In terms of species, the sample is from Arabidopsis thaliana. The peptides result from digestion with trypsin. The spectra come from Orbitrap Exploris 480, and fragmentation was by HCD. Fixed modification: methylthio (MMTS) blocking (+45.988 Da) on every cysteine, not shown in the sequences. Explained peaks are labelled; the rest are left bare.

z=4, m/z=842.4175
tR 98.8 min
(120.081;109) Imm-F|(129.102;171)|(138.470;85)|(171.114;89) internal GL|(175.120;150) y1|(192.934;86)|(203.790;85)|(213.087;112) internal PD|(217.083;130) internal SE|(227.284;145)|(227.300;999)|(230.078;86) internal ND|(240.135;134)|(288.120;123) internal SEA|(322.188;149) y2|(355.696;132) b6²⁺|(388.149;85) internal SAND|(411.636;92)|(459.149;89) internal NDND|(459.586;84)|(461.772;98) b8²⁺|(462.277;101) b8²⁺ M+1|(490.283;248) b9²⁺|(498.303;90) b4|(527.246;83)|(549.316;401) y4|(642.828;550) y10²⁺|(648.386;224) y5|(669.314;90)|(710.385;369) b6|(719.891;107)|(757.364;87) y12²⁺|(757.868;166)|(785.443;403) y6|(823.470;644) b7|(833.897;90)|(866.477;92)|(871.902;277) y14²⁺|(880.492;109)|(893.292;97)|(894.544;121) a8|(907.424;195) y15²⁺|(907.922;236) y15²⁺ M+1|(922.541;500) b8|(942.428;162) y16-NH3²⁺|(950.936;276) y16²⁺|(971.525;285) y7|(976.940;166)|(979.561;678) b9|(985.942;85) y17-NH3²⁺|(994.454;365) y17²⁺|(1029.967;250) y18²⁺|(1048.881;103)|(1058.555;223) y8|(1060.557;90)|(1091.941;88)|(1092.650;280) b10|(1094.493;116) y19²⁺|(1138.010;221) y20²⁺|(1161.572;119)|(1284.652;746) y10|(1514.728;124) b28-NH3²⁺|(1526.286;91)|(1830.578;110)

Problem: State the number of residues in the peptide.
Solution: It contains 30 residues.

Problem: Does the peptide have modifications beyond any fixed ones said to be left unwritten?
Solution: No, none.

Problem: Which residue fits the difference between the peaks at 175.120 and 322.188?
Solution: The gap amounts to 147.068; the matching residue is phenylalanine (F) at residue mass 147.068.

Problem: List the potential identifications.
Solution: IDRIPDIVGLSEASSANDNDPESWHVQVFR
Estimated confidence: 99%